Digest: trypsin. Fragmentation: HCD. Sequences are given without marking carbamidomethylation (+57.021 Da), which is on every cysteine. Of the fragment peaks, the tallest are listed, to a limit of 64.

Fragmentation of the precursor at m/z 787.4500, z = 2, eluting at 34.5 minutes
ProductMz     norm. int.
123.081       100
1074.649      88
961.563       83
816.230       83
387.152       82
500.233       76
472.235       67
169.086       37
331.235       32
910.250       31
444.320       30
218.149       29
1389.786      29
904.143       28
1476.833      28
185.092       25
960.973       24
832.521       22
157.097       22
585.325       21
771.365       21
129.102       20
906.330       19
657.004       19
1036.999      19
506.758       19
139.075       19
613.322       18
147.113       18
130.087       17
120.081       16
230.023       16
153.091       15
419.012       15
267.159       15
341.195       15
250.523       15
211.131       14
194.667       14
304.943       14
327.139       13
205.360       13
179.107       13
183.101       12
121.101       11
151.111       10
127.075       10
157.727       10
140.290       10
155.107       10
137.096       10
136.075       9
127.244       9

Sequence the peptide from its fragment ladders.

Precursor at m/z 787.4500 and 2+, hence neutral mass 1572.885 Da.

y ladder, read from the C-terminal end, beginning with water plus a proton (19.018):
y1 147.113: +128.095 = K
y2 218.149: +71.036 = A
y3 331.235: +113.086 = L/I
y4 444.320: +113.085 = L/I
y 832.521: +388.201 = a stretch of undetermined residues
y 961.563: +129.042 = E
y 1074.649: +113.086 = L/I
y 1389.786: +315.137 = a gap that fits E + W (order open)
y 1476.833: +87.047 = S
Remaining mass between the last y ion and MH+: 97.06 = P

Reading from the N-terminal end, the b series starts at a proton (1.007):
b2 185.092: +184.085 = a gap that fits P + S (order open)
b4 387.152: +202.060 = a gap that fits A + M, or D + S (order open)
b5 500.233: +113.081 = L/I
b6 613.322: +113.089 = L/I

Putting the steps together: PS(202.060 Da)LLE(388.201 Da)LLAK. This is not a full sequence. L is written for L/I.

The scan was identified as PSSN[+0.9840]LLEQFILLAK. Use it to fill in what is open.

Gap 202.060 -> SN[+0.9840] (202.059)
Gap 388.201 -> QFI (388.211)
Peptide mass: 1572.876 Da (calculated).

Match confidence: 99%
Assigned peaks:
- 147.113: y1
- 218.149: y2
- 331.235: y3
- 444.320: y4
- 832.521: y7
- 961.563: y8
- 1074.649: y9
- 1389.786: y12
- 1476.833: y13
- 185.092: b2
- 387.152: b4
- 500.233: b5
- 613.322: b6
- 129.102: y1-H2O
- 130.087: y1-NH3
- 157.097: a2
- 585.325: a6
- 120.081: imm F